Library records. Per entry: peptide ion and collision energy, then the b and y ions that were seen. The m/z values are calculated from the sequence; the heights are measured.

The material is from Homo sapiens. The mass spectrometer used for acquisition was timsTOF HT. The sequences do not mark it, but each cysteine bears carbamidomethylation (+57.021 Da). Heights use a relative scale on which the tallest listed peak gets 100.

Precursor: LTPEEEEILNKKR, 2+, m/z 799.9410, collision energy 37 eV
658.436/75 "y5"
900.562/36 "y7"
1158.648/42 "y9"
1287.690/100 "y10"
1384.743/55 "y11"

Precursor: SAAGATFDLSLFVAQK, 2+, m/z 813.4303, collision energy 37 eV
275.171/49 "y2"
346.208/93 "y3"
445.277/39 "y4"
459.220/65 "b6"
606.288/54 "b7"
705.429/100 "y6"
792.461/22 "y7"
905.545/23 "y8"
1020.572/54 "y9"
1034.515/80 "b11"
1167.641/35 "y10"
1268.688/32 "y11"

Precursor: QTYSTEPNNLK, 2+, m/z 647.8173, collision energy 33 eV
374.240/46 "y3"
488.283/61 "y4"
581.257/16 "b5"
585.336/53 "y5"
710.299/57 "b6"
714.378/100 "y6"
815.426/55 "y7"
902.458/65 "y8"
1065.521/54 "y9"
1166.569/27 "y10"

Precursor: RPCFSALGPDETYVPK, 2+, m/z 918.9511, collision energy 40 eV
244.166/100 "y2"
254.161/73 "b2"
719.329/51 "b6"
736.388/68 "y6"
832.413/40 "b7"
889.435/36 "b8"
986.488/34 "b9"
1005.489/34 "y9"
1101.515/34 "b10"
1593.737/59 "b14"

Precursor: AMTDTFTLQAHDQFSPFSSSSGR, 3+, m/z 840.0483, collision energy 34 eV
412.698/100 "y8++"
520.207/36 "b5"
580.269/50 "y6"
667.276/47 "b6"
719.821/84 "y13++"
804.362/64 "b14++"
819.369/41 "y15++"
824.390/28 "y8"
875.911/75 "y16++"
911.422/28 "y9"
926.435/31 "y17++"
999.969/58 "y18++"
1009.466/65 "b9"
1050.493/50 "y19++"
1158.530/50 "y21++"

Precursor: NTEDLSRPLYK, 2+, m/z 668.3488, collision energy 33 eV
423.260/52 "y3"
460.167/100 "b4"
520.313/35 "y4"
573.251/40 "b5"
676.414/42 "y5"
763.446/32 "y6"
816.385/67 "b7"
876.530/53 "y7"
991.557/60 "y8"
1026.521/23 "b9"
1120.600/56 "y9"
1189.585/23 "b10"

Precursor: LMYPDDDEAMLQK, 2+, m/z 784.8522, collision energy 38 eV
245.132/100 "b2"
408.195/88 "b3"
590.333/63 "y5"
834.403/36 "y7"
949.430/52 "y8"
1161.509/75 "y10"

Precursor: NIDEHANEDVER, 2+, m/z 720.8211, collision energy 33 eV
343.161/50 "b3"
403.230/56 "y3"
472.204/92 "b4"
518.257/63 "y4"
609.263/67 "b5"
680.300/36 "b6"
761.342/37 "y6"
832.380/100 "y7"
969.438/40 "y8"
1038.412/88 "b9"
1213.508/100 "y10"
1266.523/38 "b11"

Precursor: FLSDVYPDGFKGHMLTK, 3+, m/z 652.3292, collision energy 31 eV
248.160/61 "y2"
261.160/33 "b2"
348.192/76 "b3"
562.287/17 "b5"
615.819/38 "y11++"
686.365/100 "y6"
746.884/65 "y13++"
804.398/41 "y14++"
814.460/74 "y7"
847.914/50 "y15++"
904.937/74 "b16++"
1018.550/41 "y9"
1133.577/31 "y10"